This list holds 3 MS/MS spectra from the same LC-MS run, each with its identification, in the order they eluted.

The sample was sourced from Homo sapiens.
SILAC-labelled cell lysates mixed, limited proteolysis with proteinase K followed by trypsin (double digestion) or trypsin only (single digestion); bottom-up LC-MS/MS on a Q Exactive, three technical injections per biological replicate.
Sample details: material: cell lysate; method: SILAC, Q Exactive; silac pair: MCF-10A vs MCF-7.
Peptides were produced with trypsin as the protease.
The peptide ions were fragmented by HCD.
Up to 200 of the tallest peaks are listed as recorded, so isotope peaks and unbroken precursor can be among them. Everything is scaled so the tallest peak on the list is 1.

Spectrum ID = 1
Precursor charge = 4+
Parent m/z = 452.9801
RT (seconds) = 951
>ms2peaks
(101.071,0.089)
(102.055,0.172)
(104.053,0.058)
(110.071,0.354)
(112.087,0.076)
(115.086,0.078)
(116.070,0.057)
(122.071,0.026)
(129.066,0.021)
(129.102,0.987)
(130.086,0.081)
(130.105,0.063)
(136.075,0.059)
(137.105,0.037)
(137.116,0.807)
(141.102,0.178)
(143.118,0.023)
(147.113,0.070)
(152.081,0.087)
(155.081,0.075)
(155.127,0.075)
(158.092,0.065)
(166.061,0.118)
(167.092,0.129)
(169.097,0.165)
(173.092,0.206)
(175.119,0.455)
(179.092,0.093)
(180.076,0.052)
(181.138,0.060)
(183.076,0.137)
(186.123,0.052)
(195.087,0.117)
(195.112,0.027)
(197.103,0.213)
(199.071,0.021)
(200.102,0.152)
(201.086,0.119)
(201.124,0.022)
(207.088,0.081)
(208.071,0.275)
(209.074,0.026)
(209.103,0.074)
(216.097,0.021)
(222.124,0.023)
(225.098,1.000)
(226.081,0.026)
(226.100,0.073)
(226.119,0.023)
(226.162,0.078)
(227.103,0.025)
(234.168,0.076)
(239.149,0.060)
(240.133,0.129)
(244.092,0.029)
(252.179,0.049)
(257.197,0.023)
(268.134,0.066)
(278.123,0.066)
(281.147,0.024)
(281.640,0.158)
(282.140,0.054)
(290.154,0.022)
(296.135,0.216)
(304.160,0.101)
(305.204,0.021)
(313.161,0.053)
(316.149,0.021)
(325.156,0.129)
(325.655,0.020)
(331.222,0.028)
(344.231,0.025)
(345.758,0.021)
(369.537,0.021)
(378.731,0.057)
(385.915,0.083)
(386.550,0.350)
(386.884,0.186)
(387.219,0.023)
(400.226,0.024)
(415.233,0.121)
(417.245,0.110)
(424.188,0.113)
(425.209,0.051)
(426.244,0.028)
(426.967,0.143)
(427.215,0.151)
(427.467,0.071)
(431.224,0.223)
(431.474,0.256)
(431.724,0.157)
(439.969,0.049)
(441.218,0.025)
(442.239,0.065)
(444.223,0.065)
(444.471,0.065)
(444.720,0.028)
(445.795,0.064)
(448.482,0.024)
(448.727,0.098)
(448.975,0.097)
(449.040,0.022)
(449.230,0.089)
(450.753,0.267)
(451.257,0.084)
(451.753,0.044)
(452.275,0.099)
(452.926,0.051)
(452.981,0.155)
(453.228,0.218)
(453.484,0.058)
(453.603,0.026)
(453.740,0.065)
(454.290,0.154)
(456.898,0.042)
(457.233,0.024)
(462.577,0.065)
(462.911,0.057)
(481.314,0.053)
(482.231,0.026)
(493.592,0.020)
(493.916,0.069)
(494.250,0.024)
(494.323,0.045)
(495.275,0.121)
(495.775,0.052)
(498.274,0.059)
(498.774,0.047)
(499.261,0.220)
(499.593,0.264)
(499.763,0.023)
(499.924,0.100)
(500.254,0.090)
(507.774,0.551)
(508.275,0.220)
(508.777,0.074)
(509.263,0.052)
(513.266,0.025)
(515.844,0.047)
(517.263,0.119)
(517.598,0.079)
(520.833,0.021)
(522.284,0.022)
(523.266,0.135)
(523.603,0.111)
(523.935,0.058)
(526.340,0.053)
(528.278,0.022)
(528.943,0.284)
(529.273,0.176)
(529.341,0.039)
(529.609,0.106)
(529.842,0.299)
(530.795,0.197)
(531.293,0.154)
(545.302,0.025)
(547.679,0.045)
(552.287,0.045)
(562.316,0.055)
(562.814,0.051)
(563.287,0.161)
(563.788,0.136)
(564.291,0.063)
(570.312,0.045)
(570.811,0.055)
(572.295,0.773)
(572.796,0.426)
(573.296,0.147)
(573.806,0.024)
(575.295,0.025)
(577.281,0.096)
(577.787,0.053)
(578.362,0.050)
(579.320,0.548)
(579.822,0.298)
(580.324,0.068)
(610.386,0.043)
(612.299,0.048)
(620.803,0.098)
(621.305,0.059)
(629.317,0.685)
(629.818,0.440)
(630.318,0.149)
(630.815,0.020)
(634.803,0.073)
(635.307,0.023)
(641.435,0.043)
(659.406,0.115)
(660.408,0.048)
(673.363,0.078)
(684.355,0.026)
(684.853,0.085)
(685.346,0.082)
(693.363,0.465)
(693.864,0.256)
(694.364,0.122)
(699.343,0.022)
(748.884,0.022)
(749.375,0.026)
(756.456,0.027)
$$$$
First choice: SHAQKNENARQQLER
Match probability: 90%
Calculated mass: 1807.9038 Da
Precursor neutral mass: 1807.891 Da
Explained peaks: 101.07 imm. Q, 102.06 imm. E, 110.07 imm. H, 112.09 imm. R-NH3, 158.09 y1-NH3, 175.12 y1, 197.10 a2, 200.10 int. AQ, 207.09 b2-H2O, 209.10 int. HA, 216.10 int. NE-CO, 225.10 b2, 226.08 int. NE-H2O, 226.10 b2+i, 227.10 b2+2i, 244.09 int. NE, 268.13 b5-NH3^2, 278.12 b3-H2O, 296.14 b3, 304.16 y2, 325.16 b6-NH3^2, 325.66 b6-NH3^2+i, 415.23 y6^2, 417.25 y3, 424.19 b4, 431.22 y14^4, 431.47 y14^4+i, 431.72 y14^4+2i, 442.24 y7-NH3^2, 448.48 parent-H2O^4, 448.73 parent-NH3^4, 448.98 parent-NH3^4+i, 449.23 parent-NH3^4+2i, 450.75 y7^2, 451.26 y7^2+i, 452.98 parent^4, 453.23 parent^4+i, 462.58 y11^3, 462.91 y11^3+i, 499.26 y8-NH3^2, 499.76 y8-NH3^2+i, 507.77 y8^2, 508.28 y8^2+i, 508.78 y8^2+2i, 528.28 y4-NH3, 528.94 y13^3, 529.27 y13^3+i, 529.61 y13^3+2i, 545.30 y4, 552.29 b5, 563.29 y9-H2O^2, 563.79 y9-H2O^2+i, 564.29 y9-H2O^2+2i, 572.30 y9^2, 572.80 y9^2+i, 573.30 y9^2+2i, 620.80 y10-NH3^2, 621.31 y10-NH3^2+i, 629.32 y10^2, 629.82 y10^2+i, 630.32 y10^2+2i, 630.82 y10^2+3i, 673.36 y5, 684.36 y11-H2O^2, 684.85 y11-NH3^2, 693.36 y11^2, 693.86 y11^2+i, 694.36 y11^2+2i, 748.88 y12-NH3^2

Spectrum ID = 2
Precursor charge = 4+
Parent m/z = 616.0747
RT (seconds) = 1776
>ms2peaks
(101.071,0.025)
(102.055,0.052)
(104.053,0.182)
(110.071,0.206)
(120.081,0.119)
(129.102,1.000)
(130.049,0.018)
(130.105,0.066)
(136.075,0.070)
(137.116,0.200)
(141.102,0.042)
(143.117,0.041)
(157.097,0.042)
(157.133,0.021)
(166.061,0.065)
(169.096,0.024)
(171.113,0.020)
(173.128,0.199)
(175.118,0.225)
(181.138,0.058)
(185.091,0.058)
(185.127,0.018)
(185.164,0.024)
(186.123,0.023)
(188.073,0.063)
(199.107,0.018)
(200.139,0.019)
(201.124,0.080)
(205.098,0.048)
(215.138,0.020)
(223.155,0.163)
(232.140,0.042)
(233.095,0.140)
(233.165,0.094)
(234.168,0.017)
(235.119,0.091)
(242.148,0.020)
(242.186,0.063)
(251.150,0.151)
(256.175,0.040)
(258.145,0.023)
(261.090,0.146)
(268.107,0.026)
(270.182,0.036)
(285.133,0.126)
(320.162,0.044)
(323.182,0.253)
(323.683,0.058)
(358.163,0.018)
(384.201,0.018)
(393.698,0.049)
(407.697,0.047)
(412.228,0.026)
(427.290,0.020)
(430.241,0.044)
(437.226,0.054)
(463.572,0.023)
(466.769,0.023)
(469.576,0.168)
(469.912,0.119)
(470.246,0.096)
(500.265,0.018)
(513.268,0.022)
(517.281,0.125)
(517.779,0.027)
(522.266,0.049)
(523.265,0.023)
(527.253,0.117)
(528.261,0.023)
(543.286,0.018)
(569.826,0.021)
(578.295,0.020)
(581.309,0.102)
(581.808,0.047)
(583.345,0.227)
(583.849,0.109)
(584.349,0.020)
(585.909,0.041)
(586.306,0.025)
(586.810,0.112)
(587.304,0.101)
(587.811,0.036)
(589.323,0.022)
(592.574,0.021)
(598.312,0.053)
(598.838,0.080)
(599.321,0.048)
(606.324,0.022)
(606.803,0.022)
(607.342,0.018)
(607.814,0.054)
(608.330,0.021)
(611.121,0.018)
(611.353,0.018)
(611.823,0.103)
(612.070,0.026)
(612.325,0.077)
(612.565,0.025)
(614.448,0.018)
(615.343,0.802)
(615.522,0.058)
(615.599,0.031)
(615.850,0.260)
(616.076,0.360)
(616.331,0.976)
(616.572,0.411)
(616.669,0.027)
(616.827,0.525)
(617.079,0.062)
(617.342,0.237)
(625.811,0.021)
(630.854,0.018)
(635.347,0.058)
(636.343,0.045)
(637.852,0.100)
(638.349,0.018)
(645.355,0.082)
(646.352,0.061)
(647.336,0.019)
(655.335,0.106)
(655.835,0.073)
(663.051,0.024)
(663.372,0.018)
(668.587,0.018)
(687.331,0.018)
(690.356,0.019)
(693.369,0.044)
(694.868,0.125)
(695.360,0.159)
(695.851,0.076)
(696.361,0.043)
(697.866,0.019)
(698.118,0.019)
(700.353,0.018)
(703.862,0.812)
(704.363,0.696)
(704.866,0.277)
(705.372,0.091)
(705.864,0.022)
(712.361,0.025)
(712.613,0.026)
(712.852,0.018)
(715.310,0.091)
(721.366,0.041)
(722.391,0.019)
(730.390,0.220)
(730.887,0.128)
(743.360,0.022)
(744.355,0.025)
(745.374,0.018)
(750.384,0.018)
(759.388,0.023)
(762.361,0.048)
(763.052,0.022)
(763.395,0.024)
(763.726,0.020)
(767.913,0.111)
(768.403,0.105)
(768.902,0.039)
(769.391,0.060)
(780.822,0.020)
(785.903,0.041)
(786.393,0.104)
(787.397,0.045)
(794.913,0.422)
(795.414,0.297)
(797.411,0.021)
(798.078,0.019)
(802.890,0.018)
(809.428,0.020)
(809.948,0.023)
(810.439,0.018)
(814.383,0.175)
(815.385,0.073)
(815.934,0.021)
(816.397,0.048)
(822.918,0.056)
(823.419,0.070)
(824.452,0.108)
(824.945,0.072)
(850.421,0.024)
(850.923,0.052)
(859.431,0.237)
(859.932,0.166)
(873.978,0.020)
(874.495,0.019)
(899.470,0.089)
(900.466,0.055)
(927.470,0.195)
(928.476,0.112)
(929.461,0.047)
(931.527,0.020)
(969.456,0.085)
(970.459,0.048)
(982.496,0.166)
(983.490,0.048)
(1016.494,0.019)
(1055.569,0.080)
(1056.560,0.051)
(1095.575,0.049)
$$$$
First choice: APSRN(+0.98)GMVLKPHFHKDWQRR
Match probability: 99%
Calculated mass: 2460.2709 Da
Precursor neutral mass: 2460.270 Da
Explained peaks: 101.07 imm. Q, 104.05 imm. M, 110.07 imm. H, 120.08 imm. F, 141.10 a2, 169.10 b2, 175.12 y1, 323.18 y4^2, 323.68 y4^2+i, 358.16 b7^2, 407.70 b8^2, 412.23 b4, 437.23 y9^3, 469.58 y10^3, 469.91 y10^3+i, 470.25 y10^3+2i, 513.27 y7^2, 527.25 b5, 528.26 b5+i, 578.30 y8-NH3^2, 586.81 y8^2, 598.31 y19^4, 611.82 parent-NH3^4, 612.07 parent-NH3^4+i, 616.08 parent^4, 616.33 parent^4+i, 645.36 y4, 647.34 int. PHFHK, 655.34 y9^2, 655.84 y9^2+i, 703.86 y10^2, 704.36 y10^2+i, 704.87 y10^2+2i, 705.37 y10^2+3i, 715.31 b7, 743.36 y5-NH3, 759.39 y11-NH3^2, 762.36 int. PHFHKD, 763.05 b19^3, 767.91 y11^2, 786.39 a8, 787.40 a8+i, 797.41 y19^3, 814.38 b8, 815.39 b8+i, 815.93 y12-NH3^2, 824.45 y12^2, 873.98 y13^2, 899.47 a9, 900.47 a9+i, 927.47 b9, 928.48 b9+i, 1055.57 b10

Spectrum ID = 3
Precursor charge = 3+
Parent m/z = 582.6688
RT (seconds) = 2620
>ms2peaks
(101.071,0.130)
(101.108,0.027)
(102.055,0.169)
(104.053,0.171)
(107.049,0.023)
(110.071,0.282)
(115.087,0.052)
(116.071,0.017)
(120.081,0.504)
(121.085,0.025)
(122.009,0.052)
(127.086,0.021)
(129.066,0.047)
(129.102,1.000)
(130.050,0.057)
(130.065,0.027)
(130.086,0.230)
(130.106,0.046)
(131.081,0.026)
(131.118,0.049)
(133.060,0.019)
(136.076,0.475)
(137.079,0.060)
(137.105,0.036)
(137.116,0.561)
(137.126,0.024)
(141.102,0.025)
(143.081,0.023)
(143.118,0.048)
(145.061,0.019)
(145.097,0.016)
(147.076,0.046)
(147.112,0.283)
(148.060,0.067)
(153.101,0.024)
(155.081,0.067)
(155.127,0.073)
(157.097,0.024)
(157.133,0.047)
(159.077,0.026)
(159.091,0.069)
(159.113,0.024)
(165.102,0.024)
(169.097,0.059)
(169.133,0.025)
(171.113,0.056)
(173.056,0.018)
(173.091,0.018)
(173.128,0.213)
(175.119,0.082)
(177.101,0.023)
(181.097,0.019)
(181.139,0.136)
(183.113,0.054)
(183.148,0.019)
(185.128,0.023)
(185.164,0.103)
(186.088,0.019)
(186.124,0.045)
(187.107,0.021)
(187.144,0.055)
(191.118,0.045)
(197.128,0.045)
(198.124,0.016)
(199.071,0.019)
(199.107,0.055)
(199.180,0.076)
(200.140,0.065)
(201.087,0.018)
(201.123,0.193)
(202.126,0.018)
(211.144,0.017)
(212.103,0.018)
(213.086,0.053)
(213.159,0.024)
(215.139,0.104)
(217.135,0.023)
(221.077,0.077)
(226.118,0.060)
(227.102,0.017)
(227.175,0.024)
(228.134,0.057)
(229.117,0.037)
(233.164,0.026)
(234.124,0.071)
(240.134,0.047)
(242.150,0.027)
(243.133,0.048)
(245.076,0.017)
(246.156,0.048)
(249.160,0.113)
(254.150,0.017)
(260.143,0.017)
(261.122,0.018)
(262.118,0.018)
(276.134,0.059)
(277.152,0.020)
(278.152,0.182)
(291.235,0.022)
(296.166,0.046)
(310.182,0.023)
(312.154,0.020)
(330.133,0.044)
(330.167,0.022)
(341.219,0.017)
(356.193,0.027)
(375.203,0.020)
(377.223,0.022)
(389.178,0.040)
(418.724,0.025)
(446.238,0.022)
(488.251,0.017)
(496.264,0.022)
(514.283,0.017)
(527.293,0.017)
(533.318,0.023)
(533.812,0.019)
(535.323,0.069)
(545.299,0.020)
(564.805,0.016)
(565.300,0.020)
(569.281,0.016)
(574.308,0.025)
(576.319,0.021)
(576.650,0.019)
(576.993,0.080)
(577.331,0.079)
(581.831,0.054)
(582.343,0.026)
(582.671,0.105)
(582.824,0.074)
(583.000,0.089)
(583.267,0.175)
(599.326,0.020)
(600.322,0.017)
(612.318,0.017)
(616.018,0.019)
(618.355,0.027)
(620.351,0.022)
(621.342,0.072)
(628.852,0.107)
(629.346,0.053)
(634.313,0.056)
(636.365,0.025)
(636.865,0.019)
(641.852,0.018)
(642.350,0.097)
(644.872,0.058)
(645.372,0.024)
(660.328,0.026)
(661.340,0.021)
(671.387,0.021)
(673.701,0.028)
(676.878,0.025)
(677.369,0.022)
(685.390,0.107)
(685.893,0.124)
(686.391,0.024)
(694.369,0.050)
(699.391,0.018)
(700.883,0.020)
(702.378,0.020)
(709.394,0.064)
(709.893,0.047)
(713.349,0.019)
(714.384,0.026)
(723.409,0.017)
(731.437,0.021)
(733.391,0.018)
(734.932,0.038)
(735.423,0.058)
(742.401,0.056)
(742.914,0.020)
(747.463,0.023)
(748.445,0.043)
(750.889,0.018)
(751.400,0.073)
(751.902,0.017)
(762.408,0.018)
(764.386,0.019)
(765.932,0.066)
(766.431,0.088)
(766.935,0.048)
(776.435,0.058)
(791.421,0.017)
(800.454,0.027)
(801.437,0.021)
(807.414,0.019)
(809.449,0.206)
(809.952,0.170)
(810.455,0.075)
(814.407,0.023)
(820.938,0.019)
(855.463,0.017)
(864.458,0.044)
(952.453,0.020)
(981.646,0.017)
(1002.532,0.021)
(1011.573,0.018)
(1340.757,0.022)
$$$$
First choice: KSLESINSRLQLVMK
Match probability: 99%
Calculated mass: 1744.9869 Da
Precursor neutral mass: 1744.985 Da
Explained peaks: 101.07 imm. Q, 101.11 a1, 102.06 imm. E, 104.05 imm. M, 129.10 y1-H2O, 130.09 y1-NH3, 147.11 y1, 198.12 b2-H2O, 199.11 b2-NH3, 260.14 y2-H2O, 261.12 y2-NH3, 278.15 y2, 377.22 y3, 545.30 b5, 576.99 parent-NH3^3, 577.33 parent-NH3^3+i, 582.67 parent^3, 583.00 parent^3+i, 618.36 y5, 628.85 b11^2, 636.37 y11-NH3^2, 636.87 y11-NH3^2+i, 644.87 y11^2, 645.37 y11^2+i, 676.88 b12-NH3^2, 685.39 b12^2, 685.89 b12^2+i, 686.39 b12^2+2i, 700.88 y12-NH3^2, 709.39 y12^2, 709.89 y12^2+i, 731.44 y6, 734.93 b13^2, 765.93 y13^2, 766.43 y13^2+i, 766.94 y13^2+2i, 800.45 b14^2, 809.45 y14^2, 809.95 y14^2+i, 810.46 y14^2+2i